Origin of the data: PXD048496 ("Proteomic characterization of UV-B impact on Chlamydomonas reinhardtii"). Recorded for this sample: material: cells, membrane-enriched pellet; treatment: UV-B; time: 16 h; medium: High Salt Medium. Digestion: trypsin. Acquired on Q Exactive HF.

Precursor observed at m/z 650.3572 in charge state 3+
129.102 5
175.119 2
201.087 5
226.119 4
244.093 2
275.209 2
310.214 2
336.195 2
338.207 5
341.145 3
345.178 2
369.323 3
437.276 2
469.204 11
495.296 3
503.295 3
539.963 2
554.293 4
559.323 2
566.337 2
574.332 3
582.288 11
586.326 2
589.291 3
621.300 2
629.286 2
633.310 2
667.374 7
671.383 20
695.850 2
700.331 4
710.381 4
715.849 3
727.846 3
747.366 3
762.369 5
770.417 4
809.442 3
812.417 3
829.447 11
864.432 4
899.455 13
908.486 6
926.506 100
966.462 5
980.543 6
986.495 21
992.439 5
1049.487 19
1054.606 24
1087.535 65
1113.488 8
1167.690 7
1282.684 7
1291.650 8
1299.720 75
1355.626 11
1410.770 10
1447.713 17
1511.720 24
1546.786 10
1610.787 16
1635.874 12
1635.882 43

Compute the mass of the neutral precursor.
Evaluating 3 × (m/z − 1.00728) gives 1948.050 Da.

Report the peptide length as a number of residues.
19 residues in total.

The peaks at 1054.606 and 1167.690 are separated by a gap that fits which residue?
With a residue mass of 113.084, leucine or isoleucine (L/I) matches the gap of 113.084.

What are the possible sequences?
- EAIPQDQIKPGTPASALGR: 90%

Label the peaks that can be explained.
175.119 y_1, 503.295 y_5, 574.332 y_6, 671.383 y_7, 336.195 y_7^2, 829.447 y_9, 926.506 y_10, 1054.606 y_11, 1167.690 y_12, 1410.770 y_14, 1635.882 y_16, 201.087 b_2, 809.442 y_16-18^2, 341.145 internal-PQD, 469.204 internal-PQDQ, 582.288 internal-PQDQI, 710.381 internal-PQDQIK